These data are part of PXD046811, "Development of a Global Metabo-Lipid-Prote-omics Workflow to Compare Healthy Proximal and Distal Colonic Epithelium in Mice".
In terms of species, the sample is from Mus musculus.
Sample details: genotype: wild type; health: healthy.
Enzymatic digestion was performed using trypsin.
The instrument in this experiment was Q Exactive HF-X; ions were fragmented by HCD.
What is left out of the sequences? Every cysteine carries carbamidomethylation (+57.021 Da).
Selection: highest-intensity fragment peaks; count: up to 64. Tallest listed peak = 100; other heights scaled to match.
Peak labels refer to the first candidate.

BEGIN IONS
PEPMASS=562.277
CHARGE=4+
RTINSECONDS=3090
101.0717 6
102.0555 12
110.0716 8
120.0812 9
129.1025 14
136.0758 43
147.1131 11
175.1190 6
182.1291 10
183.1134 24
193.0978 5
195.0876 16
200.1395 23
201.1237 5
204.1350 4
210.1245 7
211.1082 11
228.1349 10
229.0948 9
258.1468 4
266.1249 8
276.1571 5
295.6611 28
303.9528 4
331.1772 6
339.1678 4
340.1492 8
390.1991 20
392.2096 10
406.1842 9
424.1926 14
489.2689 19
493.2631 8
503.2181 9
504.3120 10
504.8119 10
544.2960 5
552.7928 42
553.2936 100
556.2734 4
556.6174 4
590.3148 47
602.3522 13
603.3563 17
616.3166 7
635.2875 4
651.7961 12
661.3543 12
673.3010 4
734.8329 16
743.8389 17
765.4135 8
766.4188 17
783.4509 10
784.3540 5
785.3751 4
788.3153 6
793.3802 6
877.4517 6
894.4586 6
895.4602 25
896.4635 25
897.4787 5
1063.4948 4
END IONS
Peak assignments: 102.0555 imm. E; 110.0716 imm. H; 120.0812 imm. F; 129.1025 y1-H2O; 136.0758 imm. Y; 147.1131 y1; 195.0876 b2; 204.1350 y2; 258.1468 internal SVA; 266.1249 b3; 295.6611 y6 2+; 331.1772 y7 2+; 392.2096 y4; 406.1842 b5-H2O; 424.1926 b5; 493.2631 y5; 590.3148 y6; 651.7961 b12 2+; 661.3543 y7; 734.8329 b14-H2O 2+; 743.8389 b14 2+; 793.3802 b15 2+
Peptide call: GHASAPYFGREEPSVAPTSTGK
Reliability: secure, 99%
Alternatives: nothing close
Mods: none
Calculated mass: 2245.0764 Da
Share of listed intensity explained: 37%
Bonds covered: 11 of 21
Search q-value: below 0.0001
From protein: NADH dehydrogenase [ubiquinone] 1 alpha subcomplex assembly factor 2 (Ndufaf2, Q59J78)
Measured neutral mass: 2245.079 Da
Probably co-isolated: QVEYLVNEK, charge 2, m/z 561.30; its peaks: 228.1349 b2; 276.1571 y2; 390.1991 y3; 489.2689 y4; 602.3522 y5; 765.4135 y6; 894.4586 y7